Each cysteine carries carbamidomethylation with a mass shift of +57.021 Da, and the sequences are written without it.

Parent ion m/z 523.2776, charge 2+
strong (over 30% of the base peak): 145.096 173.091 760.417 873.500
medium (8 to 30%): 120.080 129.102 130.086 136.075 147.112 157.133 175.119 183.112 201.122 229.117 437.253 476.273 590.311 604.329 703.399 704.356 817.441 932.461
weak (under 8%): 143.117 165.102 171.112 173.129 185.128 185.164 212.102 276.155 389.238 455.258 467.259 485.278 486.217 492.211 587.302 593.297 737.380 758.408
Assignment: LDLNDSQLK, secure, 99%
Mods: none; Elemental formula: C44H76N12O17; Calculated monoisotopic mass: 1044.5451 Da; Error: -4.3 ppm; Matched intensity: 25%; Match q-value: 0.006; Species: Caenorhabditis elegans; Measured neutral mass: 1044.541 Da
What each peak is: 147.112 (y1), 590.311 (y5), 704.356 (y6), 817.441 (y7), 932.461 (y8), 229.117 (b2), 129.102 (y1-H2O), 130.086 (y1-NH3), 201.122 (a2)

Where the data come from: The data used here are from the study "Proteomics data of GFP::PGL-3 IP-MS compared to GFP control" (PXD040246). Material from Caenorhabditis elegans was analysed. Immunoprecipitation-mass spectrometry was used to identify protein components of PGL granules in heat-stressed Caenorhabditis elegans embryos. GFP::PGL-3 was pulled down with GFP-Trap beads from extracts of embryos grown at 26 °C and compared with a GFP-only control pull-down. The sample: material: embryos; treatment: heat stress (26 °C); extract: GFP-Trap immunoprecipitation. Proteolysis was carried out with trypsin. MS/MS on Orbitrap Exploris 480, fragmentation by HCD.